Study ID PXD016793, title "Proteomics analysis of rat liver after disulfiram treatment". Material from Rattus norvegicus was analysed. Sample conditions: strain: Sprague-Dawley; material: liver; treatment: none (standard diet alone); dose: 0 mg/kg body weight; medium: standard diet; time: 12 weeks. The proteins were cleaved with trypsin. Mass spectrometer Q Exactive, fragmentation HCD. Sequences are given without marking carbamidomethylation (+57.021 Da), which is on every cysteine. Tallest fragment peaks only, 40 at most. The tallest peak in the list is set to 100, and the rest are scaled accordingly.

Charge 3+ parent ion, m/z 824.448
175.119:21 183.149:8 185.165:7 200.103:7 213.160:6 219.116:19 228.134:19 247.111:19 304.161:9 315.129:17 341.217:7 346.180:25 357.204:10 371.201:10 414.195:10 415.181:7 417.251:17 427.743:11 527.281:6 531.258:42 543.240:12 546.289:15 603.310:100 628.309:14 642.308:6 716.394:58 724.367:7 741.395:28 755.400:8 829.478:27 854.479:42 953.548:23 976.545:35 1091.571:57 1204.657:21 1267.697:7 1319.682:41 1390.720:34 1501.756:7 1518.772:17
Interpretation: M[Oxidation]VVANPILVQADIDFLLGELER - 0.99
Chemical formula: C111H183N27O34S | Theoretical neutral mass: 2470.3141 Da | Backbone bonds with an ion: 18 of 21 | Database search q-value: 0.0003 | Protein match: Cysteine sulfinic acid decarboxylase (Csad, Q64611) | Residues: 467-488 | Species: Rattus norvegicus | Neutral mass: 2470.322 Da | Order not shown by the fragments: M1-V2, A4-N5, E19-L20
Fragment annotation: 603.310 [y5], 716.394 [y6], 1091.571 [y9], 854.479 [b8], 531.258 [b5], 1319.682 [y11], 976.545 [y8], 1390.720 [y12], 741.395 [b7], 829.478 [y7], 346.180 [b3], 953.548 [b9], 1204.657 [y10], 175.119 [y1], 219.116 [a2], 247.111 [b2], 228.134 [internal VQ], 315.129 [internal QAD], 1518.772 [y13], 546.289 [y4], 628.309 [b6], 414.195 [internal VQAD], 304.161 [y2], 724.367 [b7-NH3], 341.217 [internal LVQ], 415.181 [internal ADID], 185.165 [internal LV-CO], 1501.756 [y13-NH3], 200.103 [internal QA], 213.160 [internal LV]